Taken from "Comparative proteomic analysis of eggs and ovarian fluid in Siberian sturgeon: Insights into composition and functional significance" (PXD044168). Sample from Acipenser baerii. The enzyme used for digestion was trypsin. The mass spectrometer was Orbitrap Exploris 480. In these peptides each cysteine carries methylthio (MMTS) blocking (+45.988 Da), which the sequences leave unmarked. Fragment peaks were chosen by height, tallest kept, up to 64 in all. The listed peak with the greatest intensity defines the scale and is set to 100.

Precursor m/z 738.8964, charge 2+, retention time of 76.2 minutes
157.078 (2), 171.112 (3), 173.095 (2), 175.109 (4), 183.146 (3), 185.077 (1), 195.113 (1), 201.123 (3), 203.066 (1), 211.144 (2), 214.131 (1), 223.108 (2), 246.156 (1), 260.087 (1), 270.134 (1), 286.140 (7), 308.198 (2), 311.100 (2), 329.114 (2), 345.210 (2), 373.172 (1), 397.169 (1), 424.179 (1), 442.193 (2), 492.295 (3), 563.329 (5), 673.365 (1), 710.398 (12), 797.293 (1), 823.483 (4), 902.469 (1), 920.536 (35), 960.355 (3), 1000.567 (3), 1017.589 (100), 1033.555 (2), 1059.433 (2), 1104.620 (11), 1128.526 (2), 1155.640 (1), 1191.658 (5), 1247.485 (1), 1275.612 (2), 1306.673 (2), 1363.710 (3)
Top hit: LGDSSPPIFAFVAR [confident, 99%]
Chemical formula: C69H105N17O19
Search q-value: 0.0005
Observed mass: 1475.778 Da
Assigned peaks: 171.112 (b2) | 195.113 (internal-PP) | 203.066 (internal-DS) | 211.144 (internal-PI) | 246.156 (y2) | 260.087 (internal-GDS) | 286.140 (b3) | 308.198 (internal-PPI) | 373.172 (b4) | 442.193 (b5-H2O) | 492.295 (y4) | 563.329 (y5) | 710.398 (y6) | 823.483 (y7) | 920.536 (y8) | 1000.567 (y9-NH3) | 1017.589 (y9) | 1104.620 (y10) | 1191.658 (y11) | 1306.673 (y12) | 1363.710 (y13)